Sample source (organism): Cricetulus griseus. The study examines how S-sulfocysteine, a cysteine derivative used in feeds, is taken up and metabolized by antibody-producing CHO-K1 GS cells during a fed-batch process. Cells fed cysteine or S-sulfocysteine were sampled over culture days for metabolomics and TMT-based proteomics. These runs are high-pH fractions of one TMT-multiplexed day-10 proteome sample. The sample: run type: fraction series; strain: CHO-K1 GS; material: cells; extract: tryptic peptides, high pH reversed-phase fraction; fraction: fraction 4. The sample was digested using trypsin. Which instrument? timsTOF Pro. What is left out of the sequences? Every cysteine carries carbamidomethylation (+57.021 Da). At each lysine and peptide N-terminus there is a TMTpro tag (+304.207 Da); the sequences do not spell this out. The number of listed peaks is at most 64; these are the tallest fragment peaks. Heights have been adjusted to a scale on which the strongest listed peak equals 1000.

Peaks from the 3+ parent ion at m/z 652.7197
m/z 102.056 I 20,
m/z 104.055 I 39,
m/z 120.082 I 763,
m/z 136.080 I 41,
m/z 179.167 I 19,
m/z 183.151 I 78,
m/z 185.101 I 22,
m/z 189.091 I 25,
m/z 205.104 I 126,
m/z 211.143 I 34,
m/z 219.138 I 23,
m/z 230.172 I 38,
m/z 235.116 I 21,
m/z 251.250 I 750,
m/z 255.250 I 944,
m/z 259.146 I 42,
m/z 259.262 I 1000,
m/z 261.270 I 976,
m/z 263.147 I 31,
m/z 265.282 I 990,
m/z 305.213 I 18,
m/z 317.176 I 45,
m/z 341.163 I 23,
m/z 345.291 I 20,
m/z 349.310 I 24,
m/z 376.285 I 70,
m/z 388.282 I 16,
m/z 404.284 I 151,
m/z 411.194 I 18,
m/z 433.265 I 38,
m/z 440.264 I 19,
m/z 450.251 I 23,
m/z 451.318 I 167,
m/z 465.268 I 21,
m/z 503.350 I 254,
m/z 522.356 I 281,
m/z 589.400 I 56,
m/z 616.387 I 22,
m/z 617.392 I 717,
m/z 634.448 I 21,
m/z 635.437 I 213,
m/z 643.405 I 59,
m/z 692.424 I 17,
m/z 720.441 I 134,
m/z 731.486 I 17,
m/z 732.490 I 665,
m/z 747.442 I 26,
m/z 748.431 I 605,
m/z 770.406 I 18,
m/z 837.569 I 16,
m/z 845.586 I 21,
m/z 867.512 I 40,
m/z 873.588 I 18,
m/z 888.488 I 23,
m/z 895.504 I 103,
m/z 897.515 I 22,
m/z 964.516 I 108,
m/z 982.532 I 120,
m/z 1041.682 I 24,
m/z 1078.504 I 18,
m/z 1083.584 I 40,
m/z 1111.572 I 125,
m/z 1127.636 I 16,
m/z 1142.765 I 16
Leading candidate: VVNMFSELPLAK (99%)
Mods: only the fixed ones
Theoretical neutral mass: 1955.1411 Da
Precursor error: -2.0 ppm
Share of listed intensity explained: 44%
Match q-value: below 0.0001
Taxon: Cricetulus griseus
Fragment annotation:
- 451.318: y(1)
- 522.356: y(2)
- 635.437: y(3)
- 732.490: y(4)
- 404.284: b(1)
- 503.350: b(2)
- 617.392: b(3)
- 748.431: b(4)
- 895.504: b(5)
- 982.532: b(6)
- 1111.572: b(7)
- 964.516: b(6)-H2O
- 376.285: a(1)
- 589.400: a(3)
- 720.441: a(4)
- 1083.584: a(7)
- 211.143: int LP
- 102.056: immonium E
- 120.082: immonium F
- 305.213: cleaved tag